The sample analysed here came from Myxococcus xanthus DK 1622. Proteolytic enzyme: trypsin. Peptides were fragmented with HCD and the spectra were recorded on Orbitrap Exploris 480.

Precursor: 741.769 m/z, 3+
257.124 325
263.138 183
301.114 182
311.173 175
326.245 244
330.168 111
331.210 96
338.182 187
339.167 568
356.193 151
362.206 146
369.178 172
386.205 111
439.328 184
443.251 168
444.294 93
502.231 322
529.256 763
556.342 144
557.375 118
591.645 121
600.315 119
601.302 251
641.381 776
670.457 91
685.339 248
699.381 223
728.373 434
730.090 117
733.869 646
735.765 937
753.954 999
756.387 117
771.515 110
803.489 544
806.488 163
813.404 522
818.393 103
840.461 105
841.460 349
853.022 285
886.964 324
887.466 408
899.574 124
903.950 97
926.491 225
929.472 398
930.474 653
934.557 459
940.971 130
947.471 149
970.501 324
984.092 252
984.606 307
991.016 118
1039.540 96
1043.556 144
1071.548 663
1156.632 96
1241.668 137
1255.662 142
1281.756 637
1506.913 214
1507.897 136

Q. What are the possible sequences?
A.
#1 QQVYVVPKPGLDQTLLLVGR [0.99]

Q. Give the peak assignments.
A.
753.954: y14(2+)
735.765: prec-18(3+)
641.381: y12(2+)
1281.756: y12
339.167: b3-17
803.489: y15(2+)
934.557: y17(2+)
257.124: b2
502.231: b4-17
853.022: y16(2+)
984.092: y18(2+)
601.302: b5-17
326.245: int LLV
699.381: b6-18
1506.913: y14
338.182: b3-18
439.328: int LLLV
263.138: int VY
356.193: b3
362.206: int VYV
899.574: y8
600.315: b5-18
557.375: y5
771.515: y7
331.210: y3
444.294: y4
670.457: y6

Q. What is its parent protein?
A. Peptidase M16 (BHS09_00040, A0AAF1D7Y1), residues 292 to 311 (shared; other genes: 1).

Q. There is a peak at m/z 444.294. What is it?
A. The peak at m/z 444.294 is the ion y4, which here means the last 4 residues (LVGR), charge 1+.

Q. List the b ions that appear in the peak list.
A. b2 and b3.